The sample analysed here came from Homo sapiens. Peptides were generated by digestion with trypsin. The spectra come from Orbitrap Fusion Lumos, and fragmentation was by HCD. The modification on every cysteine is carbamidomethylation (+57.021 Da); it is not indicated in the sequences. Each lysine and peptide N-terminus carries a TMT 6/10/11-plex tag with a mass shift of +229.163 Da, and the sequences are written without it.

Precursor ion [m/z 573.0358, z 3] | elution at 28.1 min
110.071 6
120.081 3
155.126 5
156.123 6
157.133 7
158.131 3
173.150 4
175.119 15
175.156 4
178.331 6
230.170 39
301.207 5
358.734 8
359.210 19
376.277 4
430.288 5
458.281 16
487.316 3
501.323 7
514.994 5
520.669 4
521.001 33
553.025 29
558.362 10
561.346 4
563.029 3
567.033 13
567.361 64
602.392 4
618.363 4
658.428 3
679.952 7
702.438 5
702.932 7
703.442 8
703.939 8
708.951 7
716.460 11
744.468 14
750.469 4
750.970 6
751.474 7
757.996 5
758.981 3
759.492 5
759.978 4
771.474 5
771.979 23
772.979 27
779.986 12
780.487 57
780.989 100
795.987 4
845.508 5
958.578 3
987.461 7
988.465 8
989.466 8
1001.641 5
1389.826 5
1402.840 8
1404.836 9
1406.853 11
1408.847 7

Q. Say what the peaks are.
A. 175.12 -> y1, 716.46 -> y4, 358.73 -> y4(2+), 845.51 -> y5, 658.43 -> y7(2+), 708.95 -> y8(2+), 301.21 -> b1, 1001.64 -> b5, 501.32 -> b5(2+), 679.95 -> b6(2+), 567.03 -> p-18(3+), 567.36 -> p-17(3+), 230.17 -> intact tag

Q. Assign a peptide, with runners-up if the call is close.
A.
#1 ATKLEKPSR (0.99)

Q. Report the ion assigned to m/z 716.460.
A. m/z 716.460 = y4; the last 4 residues (KPSR), charge 1+.